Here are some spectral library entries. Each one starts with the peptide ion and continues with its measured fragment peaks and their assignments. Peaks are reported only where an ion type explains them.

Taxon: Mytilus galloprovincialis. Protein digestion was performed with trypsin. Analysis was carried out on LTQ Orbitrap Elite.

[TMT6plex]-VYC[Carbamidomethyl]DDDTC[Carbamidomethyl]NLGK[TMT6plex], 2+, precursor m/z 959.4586
230.170 100 tag ion
301.244 28 a1
329.239 32 b1
376.276 9 y1
433.297 23 y2
492.303 13 b2
546.381 12 y3
660.423 8 y4
767.361 10 b4
820.453 7 y5
882.386 13 b5
921.499 14 y6
997.415 37 b6
1036.523 10 y7
1098.452 6 b7
1151.555 9 y8
1230.495 9 a8
1240.477 6 b8-18
1258.492 7 b8
1372.533 33 b9
1426.598 11 y10
1589.672 13 y11
Assignment confidence: confident, 99%

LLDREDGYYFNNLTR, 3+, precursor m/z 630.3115
120.080 55 Imm-F
136.075 100 Imm-Y
175.119 31 y1
389.252 15 y3
617.339 44 y5
742.375 24 b6
764.406 68 y6
799.392 46 b7
934.461 74 a8
962.455 35 b8
1097.526 21 a9
1125.512 13 b9
Assignment confidence: confident, 99%

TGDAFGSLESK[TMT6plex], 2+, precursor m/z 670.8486
120.080 29 Imm-F
159.076 17 b2
230.170 29 tag ion
274.103 87 b3
345.141 17 b4
376.275 22 y1
463.307 46 y2
592.351 52 y3
705.434 31 y4
792.467 32 y5
849.487 100 y6
996.553 28 y7
Assignment confidence: confident, 99%

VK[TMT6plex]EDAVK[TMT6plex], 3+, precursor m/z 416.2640
102.055 12 Imm-E
230.170 100 tag ion
376.275 88 y1
457.333 29 b2
475.343 42 y2
546.380 26 y3
586.376 7 b3
602.334 24 int(K[TMT6plex]ED)
661.406 10 y4
701.403 24 b4
744.444 4 a5
772.437 10 b5
1147.697 4 y6
Assignment confidence: confident, 99%